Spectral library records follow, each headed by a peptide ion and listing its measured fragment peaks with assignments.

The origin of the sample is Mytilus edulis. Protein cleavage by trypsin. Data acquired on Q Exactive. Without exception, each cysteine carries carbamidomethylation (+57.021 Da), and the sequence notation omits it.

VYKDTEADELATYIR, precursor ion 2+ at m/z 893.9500
129.101	578
136.075	657 <imm Y>
141.677	66
147.112	136
159.090	83
170.365	71
173.324	80
175.119	177 <y1+>
196.954	79
211.144	100
212.098	82
235.144	219 <a2+>
244.089	87
256.821	89
261.122	109
263.139	105 <b2+>
267.986	108
275.056	92
292.163	113 <int. YK>
341.217	97
362.053	113
385.810	92
665.326	137
690.036	133
695.328	158
744.107	586
757.646	127
762.873	179 <y13++>
763.382	425
799.320	425
808.316	423
831.567	703
865.467	189 <y7+>
980.489	228 <y8+>
1051.535	574 <y9+>
1281.610	758 <y11+>
1396.653	999 <y12+>
1524.747	200 <y13+>
Confidence: 0.99